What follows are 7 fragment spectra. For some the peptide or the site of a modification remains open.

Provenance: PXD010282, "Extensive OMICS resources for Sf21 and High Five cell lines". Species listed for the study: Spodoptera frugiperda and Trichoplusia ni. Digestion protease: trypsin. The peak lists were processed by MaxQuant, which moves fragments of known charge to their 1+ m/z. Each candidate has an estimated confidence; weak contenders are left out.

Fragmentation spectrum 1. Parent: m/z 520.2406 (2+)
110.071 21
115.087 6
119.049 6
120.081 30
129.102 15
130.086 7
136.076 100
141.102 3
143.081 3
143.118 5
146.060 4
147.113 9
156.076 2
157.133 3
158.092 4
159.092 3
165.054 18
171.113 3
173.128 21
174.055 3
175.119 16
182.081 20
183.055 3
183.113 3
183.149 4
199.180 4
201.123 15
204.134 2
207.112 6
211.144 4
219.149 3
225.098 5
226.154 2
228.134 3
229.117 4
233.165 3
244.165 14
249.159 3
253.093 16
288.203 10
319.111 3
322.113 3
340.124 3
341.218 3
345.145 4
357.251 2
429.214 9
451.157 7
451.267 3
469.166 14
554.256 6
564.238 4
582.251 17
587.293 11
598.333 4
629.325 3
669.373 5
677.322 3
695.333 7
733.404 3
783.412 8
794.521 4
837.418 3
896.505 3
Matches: {"DHSELLYY": 0.99}
Bond coverage: 6 of 7
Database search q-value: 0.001
Fragment matches: y1 182.081, y2 345.145, b2 253.093, b3 340.124, b4 469.166, b5 582.251, b6 695.333, b3-H2O 322.113, b4-H2O 451.157, b5-H2O 564.238, b6-H2O 677.322, a2 225.098, a5 554.256, Imm-H 110.071, Imm-Y 136.076

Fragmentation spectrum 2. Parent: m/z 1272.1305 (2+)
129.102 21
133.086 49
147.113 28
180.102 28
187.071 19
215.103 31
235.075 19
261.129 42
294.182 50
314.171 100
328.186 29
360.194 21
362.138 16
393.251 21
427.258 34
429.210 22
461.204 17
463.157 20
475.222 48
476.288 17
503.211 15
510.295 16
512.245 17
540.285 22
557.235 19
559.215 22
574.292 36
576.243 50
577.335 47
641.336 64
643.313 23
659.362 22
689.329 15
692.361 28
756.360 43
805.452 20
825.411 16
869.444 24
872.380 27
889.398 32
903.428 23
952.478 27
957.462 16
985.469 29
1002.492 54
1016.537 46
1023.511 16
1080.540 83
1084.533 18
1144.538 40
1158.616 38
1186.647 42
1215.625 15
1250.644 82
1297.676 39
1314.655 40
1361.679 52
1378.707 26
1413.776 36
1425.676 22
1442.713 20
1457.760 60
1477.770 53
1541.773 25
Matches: {"VDVLM[Oxidation]SNNIVQGLGAM[Dioxidation]LDTMVFK": 0.55, "VDVLM[Oxidation]SNNIVQGLGAMLDTM[Dioxidation]VFK": 0.35}
The doubt is over which residue is modified.
Protein: 26S proteasome non-ATPase regulatory subunit 14 (LOC118281829, A0A2H1VXS1)
Fragment matches, taking the likeliest candidate: y1 147.113, y2 294.182, y3 393.251, y10 1144.538, y12 1314.655, y13 1442.713, y14 1541.773, b2 215.103, b3 314.171, b4 427.258, b5 574.292, b9 1002.492, y1-H2O 129.102, y13-NH3 1425.676, b5-CH4SO 510.295, b6-H2O 643.313, b8-CH4SO 825.411, b8-NH3 872.380, b9-NH3 985.469, b10-NH3 1084.533, internal DVL 328.186, internal VLM[Oxidation] 360.194, internal SNNI 429.210, internal LDTM 461.204, internal DVLM[Oxidation] 475.222

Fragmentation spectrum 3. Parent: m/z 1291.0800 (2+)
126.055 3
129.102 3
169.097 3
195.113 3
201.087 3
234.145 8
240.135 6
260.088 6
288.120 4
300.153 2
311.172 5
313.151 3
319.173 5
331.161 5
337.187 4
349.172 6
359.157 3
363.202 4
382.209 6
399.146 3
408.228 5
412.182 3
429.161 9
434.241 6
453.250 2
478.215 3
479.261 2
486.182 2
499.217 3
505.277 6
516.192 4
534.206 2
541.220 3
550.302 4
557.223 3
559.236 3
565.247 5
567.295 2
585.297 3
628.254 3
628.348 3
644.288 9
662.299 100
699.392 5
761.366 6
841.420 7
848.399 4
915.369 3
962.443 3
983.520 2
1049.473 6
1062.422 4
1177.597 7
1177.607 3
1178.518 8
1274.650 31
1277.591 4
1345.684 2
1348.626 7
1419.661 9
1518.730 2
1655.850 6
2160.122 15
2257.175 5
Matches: {"SN[Deamidated]GVAESESAEVAAVESNSVPSEDSK isolated at M+1": 0.90}
Bond coverage: 17 of 25
Fragment matches: y2 234.145, y3 349.172, y4 478.215, y5 565.247, y6 662.299, y7 761.366, y8 848.399, y9 962.443, y10 1049.473, y11 1178.518, y12 1277.591, y13 1348.626, y14 1419.661, y15 1518.730, b3 260.088, b4 359.157, b6 559.236, b11 1062.422, y1-H2O 129.102, y3-H2O 331.161, y6-H2O 644.288, b5-H2O 412.182, b6-H2O 541.220, b7-H2O 628.254, b10-H2O 915.369, internal AE 201.087, internal AES 288.120, internal VAE 300.153, internal PSED 429.161, internal PSEDS 516.192

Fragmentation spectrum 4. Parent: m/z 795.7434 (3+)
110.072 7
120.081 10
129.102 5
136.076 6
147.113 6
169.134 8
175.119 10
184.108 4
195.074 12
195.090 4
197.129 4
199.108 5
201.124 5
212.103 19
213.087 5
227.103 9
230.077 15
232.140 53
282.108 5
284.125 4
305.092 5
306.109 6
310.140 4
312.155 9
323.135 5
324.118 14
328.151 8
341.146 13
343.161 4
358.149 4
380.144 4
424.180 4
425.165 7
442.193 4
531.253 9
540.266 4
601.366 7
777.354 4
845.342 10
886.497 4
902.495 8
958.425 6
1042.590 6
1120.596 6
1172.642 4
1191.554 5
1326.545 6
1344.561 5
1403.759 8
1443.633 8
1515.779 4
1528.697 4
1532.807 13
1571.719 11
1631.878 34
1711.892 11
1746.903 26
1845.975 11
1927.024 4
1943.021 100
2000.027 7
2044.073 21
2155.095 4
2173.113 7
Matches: {"NPETPVDVEVYIELVRPSDGR isolated at M+1": 0.99}
Bond coverage: 11 of 20
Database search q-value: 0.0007
Fragment matches: y1 175.119, y2 232.140, y5 531.253, y12 1403.759, y13 1532.807, y14 1631.878, y15 1746.903, y16 1845.975, y17 1943.021, y18 2044.073, y19 2173.113, b2 212.103, b3 341.146, b4 442.193, y13-NH3 1515.779, y19-H2O 2155.095, b2-NH3 195.074, b3-H2O 323.135, b3-NH3 324.118, b4-H2O 424.180, b4-NH3 425.165, a2 184.108, internal PV-CO 169.134, internal PV 197.129, internal TP 199.108, internal PE 227.103, internal PET-H2O 310.140, internal PVD 312.155, internal PET 328.151, internal PVDVE 540.266, Imm-Y 136.076

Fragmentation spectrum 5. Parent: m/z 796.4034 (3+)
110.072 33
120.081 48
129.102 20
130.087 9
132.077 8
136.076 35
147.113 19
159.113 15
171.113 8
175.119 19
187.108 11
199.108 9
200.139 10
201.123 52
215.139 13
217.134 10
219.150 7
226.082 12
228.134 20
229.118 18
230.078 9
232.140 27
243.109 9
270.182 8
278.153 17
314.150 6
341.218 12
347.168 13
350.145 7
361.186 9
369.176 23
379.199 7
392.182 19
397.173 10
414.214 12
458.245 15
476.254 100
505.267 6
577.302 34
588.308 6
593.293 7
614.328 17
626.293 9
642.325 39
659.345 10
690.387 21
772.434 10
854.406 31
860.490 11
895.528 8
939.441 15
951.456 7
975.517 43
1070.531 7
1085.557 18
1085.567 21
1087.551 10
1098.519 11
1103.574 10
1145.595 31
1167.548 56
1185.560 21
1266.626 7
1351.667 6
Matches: {"DIYLHPDPFSVQN[Deamidated]GLLTPTMK": 0.90}
Bond coverage: 17 of 20
Fragment matches: y1 147.113, y2 278.153, y3 379.199, y4 476.254, y5 577.302, y6 690.387, y8 860.490, y9 975.517, y10 1103.574, b2 229.118, b3 392.182, b4 505.267, b5 642.325, b7 854.406, b8 951.456, b9 1098.519, b10 1185.560, y1-H2O 129.102, y1-NH3 130.087, y4-H2O 458.245, y10-H2O 1085.567, b10-H2O 1167.548, b11-H2O 1266.626, a2 201.123, a5 614.328, a9 1070.531, internal SV-CO 159.113, internal GL 171.113, internal SV 187.108, internal TP 199.108, internal VQ-CO 200.139, internal LT 215.139, internal VQ 228.134, internal HPD 350.145, internal YLH 414.214, Imm-H 110.072, Imm-F 120.081, Imm-Y 136.076

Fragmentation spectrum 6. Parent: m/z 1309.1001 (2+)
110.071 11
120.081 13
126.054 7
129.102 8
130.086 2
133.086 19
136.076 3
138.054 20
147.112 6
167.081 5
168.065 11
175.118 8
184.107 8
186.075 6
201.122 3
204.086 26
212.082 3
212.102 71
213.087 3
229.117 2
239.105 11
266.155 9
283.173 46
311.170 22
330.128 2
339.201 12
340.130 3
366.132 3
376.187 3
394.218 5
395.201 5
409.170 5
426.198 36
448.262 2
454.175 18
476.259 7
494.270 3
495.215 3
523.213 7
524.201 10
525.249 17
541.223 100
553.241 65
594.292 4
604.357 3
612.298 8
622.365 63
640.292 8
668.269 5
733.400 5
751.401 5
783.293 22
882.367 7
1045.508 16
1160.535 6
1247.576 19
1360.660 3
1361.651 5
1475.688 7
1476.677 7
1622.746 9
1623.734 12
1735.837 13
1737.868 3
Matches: {"C[Pyro-carbamidomethyl]VPNVDDVLFDISDYMEPLQHK": 0.70}
Fragment matches: y1 147.112, y5 622.365, y6 751.401, y8 1045.508, y9 1160.535, y10 1247.576, y11 1360.660, y12 1475.688, y13 1622.746, y14 1735.837, b3 340.130, b4 454.175, b5 553.241, b6 668.269, b7 783.293, b8 882.367, y1-H2O 129.102, y1-NH3 130.086, y3-H2O 394.218, y3-NH3 395.201, y6-H2O 733.400, a5 525.249, internal VPN 311.170, internal VDD 330.128, internal PLQ 339.201, internal LFD 376.187, internal PNVD 426.198, internal PLQH 476.259, internal PNVDD 541.223, internal PNVDDV 640.292, Imm-H 110.071, Imm-F 120.081, Imm-Y 136.076

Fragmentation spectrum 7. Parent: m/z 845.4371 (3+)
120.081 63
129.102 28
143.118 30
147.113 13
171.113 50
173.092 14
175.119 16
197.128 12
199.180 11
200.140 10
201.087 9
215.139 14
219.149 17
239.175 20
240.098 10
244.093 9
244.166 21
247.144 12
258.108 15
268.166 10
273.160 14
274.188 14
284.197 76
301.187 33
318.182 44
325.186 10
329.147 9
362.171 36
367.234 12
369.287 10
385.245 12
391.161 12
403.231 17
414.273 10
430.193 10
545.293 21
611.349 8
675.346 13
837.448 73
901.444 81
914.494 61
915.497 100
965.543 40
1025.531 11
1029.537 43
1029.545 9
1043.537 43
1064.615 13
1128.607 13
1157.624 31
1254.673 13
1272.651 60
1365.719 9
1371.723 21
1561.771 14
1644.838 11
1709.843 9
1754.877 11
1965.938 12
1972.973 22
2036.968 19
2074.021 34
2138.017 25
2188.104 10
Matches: {"LGILTAEQFDQW[Trp->Kynurenin]VKPENM[Oxidation]LGPK": 0.85}
Bond coverage: 14 of 21
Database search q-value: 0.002
Fragment matches: y1 147.113, y2 244.166, y3 301.187, y4 414.273, y6 675.346, y8 901.444, y9 1029.537, y10 1128.607, y13 1561.771, y16 1965.938, y17 2036.968, y18 2138.017, b2 171.113, b3 284.197, y1-H2O 129.102, y6-CH4SO 611.349, y8-CH4SO 837.448, y9-CH4SO 965.543, y10-CH4SO 1064.615, y14-CH4SO 1644.838, y17-CH4SO 1972.973, y18-CH4SO 2074.021, a2 143.118, internal LGP 268.166, internal AEQ 329.147, internal GILT 385.245, internal QFD 391.161, internal TAEQ 430.193, Imm-F 120.081